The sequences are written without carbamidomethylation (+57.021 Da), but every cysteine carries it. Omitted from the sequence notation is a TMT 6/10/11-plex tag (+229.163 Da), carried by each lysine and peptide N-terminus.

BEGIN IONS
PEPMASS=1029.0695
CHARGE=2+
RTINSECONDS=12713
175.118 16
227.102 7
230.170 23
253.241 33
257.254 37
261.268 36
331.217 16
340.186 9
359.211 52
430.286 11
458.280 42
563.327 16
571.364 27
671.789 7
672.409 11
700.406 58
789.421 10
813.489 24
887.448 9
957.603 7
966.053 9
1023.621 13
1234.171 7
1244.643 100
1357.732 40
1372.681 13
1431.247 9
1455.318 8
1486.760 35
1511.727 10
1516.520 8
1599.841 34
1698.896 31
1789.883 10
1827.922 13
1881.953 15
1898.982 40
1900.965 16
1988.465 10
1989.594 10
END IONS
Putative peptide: EVIELPLMNPELFQR
How sure: 0.99
Modifications: only the fixed ones
Molecular formula: C91[13C]4H154N21[15N]O26S
Theoretical neutral mass: 2056.1230 Da
Share of listed intensity explained: 62%
Residues the ladder does not order: P6-L7, M8-N9, P10-E11, L12-Q14
Assigned peaks: 175.118 [y(1)]; 227.102 [internal PE]; 230.170 [whole tag]; 331.217 [a(1)]; 340.186 [internal ELP]; 359.211 [b(1)]; 430.286 [a(2)]; 458.280 [b(2)]; 563.327 [y(4)]; 571.364 [b(3)]; 672.409 [a(4)]; 700.406 [b(4)]; 789.421 [y(6)]; 813.489 [b(5)]; 1023.621 [b(7)]; 1244.643 [y(10)]; 1357.732 [y(11)]; 1486.760 [y(12)]; 1599.841 [y(13)]

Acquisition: Species: Mytilus galloprovincialis. Sample conditions: run type: fraction series; material: gills; mixed conditions: control, solvent control (acetone) and TDCPP 10 µg/L at 7 and 28 days; extract: high pH reversed-phase peptide fraction; fraction: fraction 5. The sample was digested using trypsin. Which instrument? LTQ Orbitrap Elite.